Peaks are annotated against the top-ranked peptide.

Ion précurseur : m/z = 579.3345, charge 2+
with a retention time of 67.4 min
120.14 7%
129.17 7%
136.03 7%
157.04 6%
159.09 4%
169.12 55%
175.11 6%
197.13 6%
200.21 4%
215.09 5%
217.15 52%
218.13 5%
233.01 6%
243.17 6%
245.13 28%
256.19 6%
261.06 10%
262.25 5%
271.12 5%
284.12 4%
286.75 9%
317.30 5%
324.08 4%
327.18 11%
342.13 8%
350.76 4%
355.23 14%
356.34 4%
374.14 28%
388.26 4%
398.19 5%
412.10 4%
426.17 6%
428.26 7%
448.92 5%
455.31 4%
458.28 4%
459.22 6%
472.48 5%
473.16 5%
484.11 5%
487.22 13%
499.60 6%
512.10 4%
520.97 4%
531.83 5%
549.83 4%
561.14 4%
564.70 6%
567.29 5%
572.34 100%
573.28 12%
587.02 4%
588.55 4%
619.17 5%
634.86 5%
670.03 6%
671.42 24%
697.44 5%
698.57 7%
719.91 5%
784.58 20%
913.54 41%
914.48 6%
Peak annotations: 218.13 -> y2 +AK, 317.30 -> y3 +V, 388.26 -> y4 +A, 572.34 -> y6 +PS, 286.75 -> y6^2, 671.42 -> y7 +V, 784.58 -> y8 +L, 913.54 -> y9 +E, 245.13 -> b2 +LM, 374.14 -> b3 +E, 487.22 -> b4 +L, 129.17 -> y1-H2O, 200.21 -> y2-H2O, 458.28 -> y5-NH3, 327.18 -> y7-H2O^2, 217.15 -> a2, 459.22 -> a4, 573.28 -> y6+i, 914.48 -> y9+i
Possible sequences: {"LMELVPSAVAK": 0.99}
Formula: C52H92N12O15S | Calculated mass: 1156.6526 Da | Precursor mass error: +1.6 ppm | Explained intensity: 56% | Precursor neutral mass: 1156.654 Da | Residues the ladder does not order: L1-M2, P6-S7, A10-K11

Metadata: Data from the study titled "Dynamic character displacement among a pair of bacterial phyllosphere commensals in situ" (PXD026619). The study covers Rhizobium sp. Leaf68 and Sphingomonas sp. Leaf257. Enzyme: trypsin. Fragmentation was carried out by HCD, with Orbitrap Fusion as the instrument. Expect fragment mass errors of up to 0.5 m/z.